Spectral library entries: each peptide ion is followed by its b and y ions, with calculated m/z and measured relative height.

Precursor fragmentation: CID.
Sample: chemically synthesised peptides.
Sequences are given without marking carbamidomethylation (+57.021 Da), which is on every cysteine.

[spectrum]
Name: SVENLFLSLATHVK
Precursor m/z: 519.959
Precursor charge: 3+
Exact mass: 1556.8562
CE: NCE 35
  ProductMz  norm. int.       label
    187.108           5          b2
    192.124           1        y3++
    246.181           1          y2
    278.166           1        y5++
    316.150           1          b3
    334.708           1        y6++
    378.224           2        y7++
    383.240           1          y3
    430.193           1          b4
    434.766           2        y8++
    484.288           1          y4
    508.300           6        y9++
    543.277           1          b5
    555.325           1          y5
    564.842           1       y10++
    621.864           5       y11++
    656.848           1       b12++
    668.409           2          y6
    686.385         100       y12++
    690.346           1          b6
    706.383           1       b13++
    755.441           2          y7
    803.430           1          b7
    868.525           1          y8
   1003.546           1          b9
   1128.678           1         y10

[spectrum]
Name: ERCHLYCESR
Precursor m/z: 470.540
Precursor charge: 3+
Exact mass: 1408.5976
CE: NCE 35
  ProductMz  norm. int.       label
    175.119           2          y1
    223.594           1        b3++
    262.151          50          y2
    276.116           3        y4++
    286.151           1          b2
    292.124          27        b4++
    348.666          72        b5++
    357.647          14        y5++
    391.194          14          y3
    414.189          26        y6++
    430.198          41        b6++
    446.182           3          b3
    482.719           2        y7++
    510.213          15        b7++
    551.224          92          y4
    562.734           4        y8++
    574.734          68        b8++
    583.241          87          b4
    618.250           2        b9++
    640.785           1        y9++
    696.325          16          b5
    714.288         100          y5
    827.372          14          y6
    859.388           4          b6
   1019.419           1          b7

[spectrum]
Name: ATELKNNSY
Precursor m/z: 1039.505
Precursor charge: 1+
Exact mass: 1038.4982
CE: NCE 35
  ProductMz  norm. int.       label
    302.135           6          b3
    383.156           1          y3
    415.219          40          b4
    497.199           6          y4
    543.314          21          b5
    625.294          74          y5
    657.357          63          b6
    738.378         100          y6
    771.400          83          b7
    858.432          88          b8
    867.421          30          y7
    968.468           5          y8

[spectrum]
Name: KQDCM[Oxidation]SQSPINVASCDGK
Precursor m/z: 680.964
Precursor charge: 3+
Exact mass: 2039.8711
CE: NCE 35
  ProductMz  norm. int.       label
    186.598           1        b3++
    204.134           1          y2
    240.100           1        y4++
    257.161           1          b2
    283.616           1        y5++
    319.134           2        y6++
    319.161           2          y3
    340.131           1        b5++
    368.668           1        y7++
    372.188           1          b3
    383.647           2        b6++
    425.690           7        y8++
    447.676           6        b7++
    479.192          10          y4
    482.232          11        y9++
    491.192          21        b8++
    530.758          78       y10++
    532.218           4          b4
    539.718           4        b9++
    566.224          39          y5
    574.274          27       y11++
    596.260          28       b10++
    637.261          97          y6
    638.304          37       y12++
    653.282          29       b11++
    702.816         100       b12++
    736.329          22          y7
    738.334          31       b13++
    755.337           2       y14++
    766.286           6          b6
    781.851          10       b14++
    835.353           2       y15++
    850.372          43          y8
    861.866           2       b15++
    894.344          16          b7
    947.890           3       b17++
    956.895           3       y17++
    963.456           9          y9
    981.376          30          b8
   1060.509          27         y10
   1147.541          10         y11
   1191.513           6         b10
   1275.600           1         y12
   1305.556           1         b11
   1362.632           1         y13
   1404.625           1         b12

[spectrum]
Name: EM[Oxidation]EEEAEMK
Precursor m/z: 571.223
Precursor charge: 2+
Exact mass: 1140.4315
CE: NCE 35
  ProductMz  norm. int.       label
    277.085           4          b2
    278.153          58          y2
    368.663           1        y6++
    406.128           2          b3
    407.196          57          y3
    433.184           3        y7++
    478.233         100          y4
    506.702           5        y8++
    535.170           3          b4
    607.276          88          y5
    664.213           2          b5
    735.250           2          b6
    736.318          44          y6
    864.293           7          b7
    865.361          62          y7
    995.333           2          b8
   1012.396           1          y8

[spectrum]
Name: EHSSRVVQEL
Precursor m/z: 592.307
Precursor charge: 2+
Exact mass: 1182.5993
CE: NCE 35
  ProductMz  norm. int.       label
    261.145          10          y2
    267.109          19          b2
    299.141           1        b5++
    348.675           1        b6++
    354.141           5          b3
    372.224          13        y6++
    389.203          33          y3
    398.209           5        b7++
    415.740           1        y7++
    441.173           1          b4
    462.238          26        b8++
    488.271           8          y4
    526.760         100        b9++
    527.786          14        y9++
    597.274           1          b5
    696.342          12          b6
    743.441           3          y6
    795.411          40          b7
    830.473          12          y7
    917.505          50          y8
    923.469          27          b8
   1052.512           2          b9

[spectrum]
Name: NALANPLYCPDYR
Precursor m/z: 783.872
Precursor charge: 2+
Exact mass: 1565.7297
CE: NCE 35
  ProductMz  norm. int.       label
    299.171          16          b3
    338.182          14          y2
    370.208           8          b4
    453.209           1          y3
    484.251          15          b5
    493.724           1        y7++
    542.250           6        y8++
    550.262          34          y4
    581.304           2          b6
    599.271           4        y9++
    691.332          18       y11++
    694.388           6          b7
    710.293          62          y5
    726.851           2       y12++
    857.452          19          b8
    873.356          23          y6
    986.440           5          y7
   1017.482          17          b9
   1083.493         100          y8
   1114.535           1         b10
   1197.536          42          y9
   1229.562           8         b11
   1268.573          24         y10
   1381.657           2         y11
   1392.625           2         b12
   1452.694           1         y12

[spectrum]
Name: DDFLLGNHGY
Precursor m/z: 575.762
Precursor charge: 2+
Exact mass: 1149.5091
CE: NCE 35
  ProductMz  norm. int.       label
    182.081           1          y1
    231.061           3          b2
    239.103           2          y2
    274.117           1        y5++
    330.659           1        y6++
    376.162           8          y3
    378.130          30          b3
    387.201           1        y7++
    456.714           1        b8++
    490.204           9          y4
    491.214          41          b4
    518.248           1        y9++
    547.226         100          y5
    604.298          59          b5
    660.310          70          y6
    661.319          26          b6
    773.394          23          y7
    775.362           3          b7
    912.421           4          b8
    920.462           8          y8
    969.442           4          b9
   1035.489           1          y9